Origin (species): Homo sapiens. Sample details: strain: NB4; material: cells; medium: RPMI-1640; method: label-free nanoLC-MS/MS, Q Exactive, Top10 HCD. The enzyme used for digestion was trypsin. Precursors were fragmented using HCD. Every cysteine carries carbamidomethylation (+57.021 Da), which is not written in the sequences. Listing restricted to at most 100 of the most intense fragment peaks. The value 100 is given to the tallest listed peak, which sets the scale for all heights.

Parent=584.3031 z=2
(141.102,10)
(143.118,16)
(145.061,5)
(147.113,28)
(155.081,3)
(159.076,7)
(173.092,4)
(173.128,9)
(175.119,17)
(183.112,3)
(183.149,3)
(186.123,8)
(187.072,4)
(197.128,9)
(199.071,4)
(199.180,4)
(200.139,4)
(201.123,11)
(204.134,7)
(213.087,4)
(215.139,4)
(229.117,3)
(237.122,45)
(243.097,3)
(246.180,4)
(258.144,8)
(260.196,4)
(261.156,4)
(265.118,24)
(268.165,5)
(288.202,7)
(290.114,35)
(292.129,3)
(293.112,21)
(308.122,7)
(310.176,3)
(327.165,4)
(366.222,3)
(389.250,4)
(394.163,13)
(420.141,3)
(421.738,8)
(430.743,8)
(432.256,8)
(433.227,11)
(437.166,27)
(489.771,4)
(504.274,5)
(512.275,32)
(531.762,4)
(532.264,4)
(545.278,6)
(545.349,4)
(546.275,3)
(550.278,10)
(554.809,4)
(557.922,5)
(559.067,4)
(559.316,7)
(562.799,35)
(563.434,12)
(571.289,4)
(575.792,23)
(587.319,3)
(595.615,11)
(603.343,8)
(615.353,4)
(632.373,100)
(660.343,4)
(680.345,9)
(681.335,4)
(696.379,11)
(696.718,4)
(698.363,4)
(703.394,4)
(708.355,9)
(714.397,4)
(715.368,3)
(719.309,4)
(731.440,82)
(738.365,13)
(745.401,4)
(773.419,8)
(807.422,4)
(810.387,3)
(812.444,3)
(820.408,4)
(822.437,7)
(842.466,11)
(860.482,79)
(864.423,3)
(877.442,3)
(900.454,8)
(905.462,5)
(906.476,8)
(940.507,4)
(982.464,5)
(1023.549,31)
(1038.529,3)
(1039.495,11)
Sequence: [+43.0058]-TYEVSLREK (near certain)
Calculated mass: 1166.5932 Da
Mass error: -1.3 ppm
Intensity explained: 52%
Backbone bonds with an ion: 6 of 8
Source protein: DNA damage-binding protein 1 (DDB1, Q16531)
Location: 192-200
Species: Homo sapiens
Order not fixed by the main ion series: S5-L6, R7-E8
Explained peaks: b1 at 145.061, y1 at 147.113, internal-SL-CO at 173.128, internal-SL-H2O at 183.112, internal-SL at 201.123, internal-EV at 229.117, y2-H2O at 258.144, internal-YE-CO at 265.118, b2-H2O at 290.114, internal-YE at 293.112, b2 at 308.122, y6^2+ at 366.222, y7-H2O^2+ at 421.738, y7^2+ at 430.743, y3 at 432.256, b3 at 437.166, y8^2+ at 512.275, precursor-NH3^2+ at 575.792, y5 at 632.373, y6 at 731.440, y7-H2O at 842.466, y7 at 860.482, y8 at 1023.549